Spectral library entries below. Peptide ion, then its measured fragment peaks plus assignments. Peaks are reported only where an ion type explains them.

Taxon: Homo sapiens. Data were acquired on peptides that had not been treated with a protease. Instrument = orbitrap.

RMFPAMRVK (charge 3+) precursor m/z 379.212
129.1026 35 y1-H2O
147.1130 8 y1
260.1547 18 a2
271.1230 11 b2-NH3
288.1497 48 b2
359.1860 6 int AMR
385.2569 4 y3-NH3
402.2833 8 y3
407.2233 59 a3
435.2184 100 b3
515.3132 3 y4-H2O
516.2980 8 y4-NH3
533.3243 49 y4
575.3145 5 a5
587.3350 12 y5-NH3
603.3092 5 b5
604.3614 71 y5
684.3849 5 y6-NH3
701.4144 42 y6
890.4506 13 b7
Match confidence: 99%

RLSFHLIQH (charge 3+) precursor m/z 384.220
120.0812 69 imm F
156.0773 75 y1
266.1254 12 y2-H2O
267.1097 22 y2-NH3
270.1937 17 b2
284.1366 8 y2
340.1989 10 b3-NH3
357.2260 20 b3
397.2217 7 y3
476.2993 79 a4
504.2945 87 b4
613.3583 36 a5
641.3534 100 b5
754.4366 28 b6
Match confidence: 99%

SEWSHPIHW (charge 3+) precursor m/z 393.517
159.0922 100 imm W
189.0875 68 a2
205.0976 18 y1
217.0825 15 b2
324.1462 8 y2-H2O
342.1570 59 y2
348.2041 26 int HPI
411.1777 10 int WSH
435.2368 6 int SHPI
455.2410 7 y3
552.2944 53 y4
689.3537 20 y5
776.3860 28 y6
Match confidence: 99%

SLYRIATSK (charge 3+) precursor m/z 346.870
129.1027 50 y1-H2O
130.0867 28 y1-NH3
136.0762 26 imm Y
145.0970 3 int AT-CO
147.1133 27 y1
173.0923 2 int AT
173.1290 100 a2
201.1242 7 b2
234.1457 17 y2
320.1730 10 int YR
335.1936 5 y3
406.2306 3 y4
433.2561 9 int LYR
504.2945 16 int YRIA
519.3158 4 y5
520.2897 3 b4
675.4189 3 y6
777.4651 4 a7
805.4587 4 b7
820.4695 9 y7-H2O
838.4841 59 y7
Match confidence: 99%